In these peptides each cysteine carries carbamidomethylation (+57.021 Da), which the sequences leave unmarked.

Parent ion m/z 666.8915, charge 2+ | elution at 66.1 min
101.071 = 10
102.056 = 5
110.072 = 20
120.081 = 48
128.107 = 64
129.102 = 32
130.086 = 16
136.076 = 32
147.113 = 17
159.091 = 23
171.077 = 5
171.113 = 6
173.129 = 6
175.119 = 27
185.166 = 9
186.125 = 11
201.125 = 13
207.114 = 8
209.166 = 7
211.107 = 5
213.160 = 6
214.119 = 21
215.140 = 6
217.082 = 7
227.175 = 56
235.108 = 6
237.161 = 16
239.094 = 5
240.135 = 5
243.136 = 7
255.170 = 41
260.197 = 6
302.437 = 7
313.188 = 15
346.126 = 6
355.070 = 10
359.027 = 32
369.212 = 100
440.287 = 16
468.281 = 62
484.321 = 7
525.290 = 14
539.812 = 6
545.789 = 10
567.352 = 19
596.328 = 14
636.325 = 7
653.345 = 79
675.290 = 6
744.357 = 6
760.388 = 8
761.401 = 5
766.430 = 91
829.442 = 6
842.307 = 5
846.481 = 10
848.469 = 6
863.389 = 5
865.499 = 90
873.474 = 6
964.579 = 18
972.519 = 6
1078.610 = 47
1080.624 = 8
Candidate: [+42.0106]-LVNVVLGAHNVR [85%]
Chemical formula: C59H101N19O16
Precursor mass error: +0.8 ppm
Intensity explained: 66%
Backbone bonds with an ion: 8 of 11
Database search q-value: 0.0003
From protein: Myeloblastin (PRTN3, P24158)
Observed mass: 1331.768 Da
Order taken from the database: L1-V2, H9-V11
Assigned peaks: y1 (175.119); y4 (525.290); y5 (596.328); y6 (653.345); y7 (766.430); y8 (865.499); y10 (1078.610); y10(2+) (539.812); b2 (255.170); b3 (369.212); b4 (468.281); b5 (567.352); y6-NH3 (636.325); y8-NH3 (848.469); b2-H2O (237.161); a1 (128.107); a2 (227.175); a4 (440.287); int LG (171.113); int VL-CO (185.166); int VN-CO (186.125); int VL (213.160); int VN (214.119); int VNV (313.188); immonium H (110.072)

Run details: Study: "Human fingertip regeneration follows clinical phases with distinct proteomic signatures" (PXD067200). Source species: Homo sapiens. Sample conditions: material: wound fluid; clinical group: fingertip amputation wound; treatment: silicone finger cap. enzyme=trypsin. Source instrument: Q Exactive HF.